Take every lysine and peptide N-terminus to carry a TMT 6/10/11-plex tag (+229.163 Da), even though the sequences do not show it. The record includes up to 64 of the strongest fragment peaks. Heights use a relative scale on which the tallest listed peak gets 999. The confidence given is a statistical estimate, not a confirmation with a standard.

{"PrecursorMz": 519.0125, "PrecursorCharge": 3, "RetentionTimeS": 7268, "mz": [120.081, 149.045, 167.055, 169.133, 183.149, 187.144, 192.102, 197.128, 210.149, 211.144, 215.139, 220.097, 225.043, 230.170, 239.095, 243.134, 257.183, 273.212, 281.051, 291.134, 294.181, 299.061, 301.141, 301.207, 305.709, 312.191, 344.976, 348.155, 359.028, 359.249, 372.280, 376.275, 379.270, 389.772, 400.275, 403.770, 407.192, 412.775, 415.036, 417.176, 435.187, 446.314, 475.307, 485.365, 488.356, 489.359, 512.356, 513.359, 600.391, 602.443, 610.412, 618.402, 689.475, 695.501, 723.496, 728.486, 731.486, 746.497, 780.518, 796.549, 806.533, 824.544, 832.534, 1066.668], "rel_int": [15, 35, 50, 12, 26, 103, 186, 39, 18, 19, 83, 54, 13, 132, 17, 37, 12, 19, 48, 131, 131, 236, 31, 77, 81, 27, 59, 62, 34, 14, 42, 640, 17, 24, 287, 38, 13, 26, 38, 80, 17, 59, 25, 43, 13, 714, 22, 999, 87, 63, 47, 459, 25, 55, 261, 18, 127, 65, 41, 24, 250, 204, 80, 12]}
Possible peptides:
* AVLPLTIELK - 99%
Chemical formula: C68[13C]8H133N13[15N]2O18; Calculated monoisotopic mass: 1554.0162 Da; Intensity explained: 75%; Cleavages seen: 9 of 9; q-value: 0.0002; Source protein: Microtubule-associated protein futsch (futsch, Q9W596); Protein positions: 2818-2827; Organism: Drosophila melanogaster; Neutral mass: 1554.016 Da
Assignments: 513.359 b(3); 489.359 y(2); 376.275 y(1); 618.402 y(3); 400.275 b(2); 723.496 b(5); 806.533 b(6)-H2O; 824.544 b(6); 230.170 whole tag; 294.181 internal-PLT-H2O; 731.486 y(4); 187.144 internal-LT-CO; 600.391 y(3)-H2O; 215.139 internal-LT; 832.534 y(5); 301.207 b(1); 695.501 a(5); 610.412 b(4); 485.365 a(3); 372.280 a(2); 197.128 internal-LT-H2O; 243.134 internal-IE; 312.191 internal-PLT; 183.149 internal-LP-CO; 796.549 a(6); 273.212 a(1); 211.144 internal-LP; 359.249 y(1)-NH3; 1066.668 b(8)

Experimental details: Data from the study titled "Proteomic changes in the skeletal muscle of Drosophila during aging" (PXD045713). Sample: Drosophila melanogaster. Sample conditions: run type: fraction series; strain: w1118; material: thorax (skeletal muscle), male; mixed conditions: age 1 week and 8 weeks; fraction: 11. The proteins were cleaved with trypsin. Acquired on Orbitrap Fusion with HCD.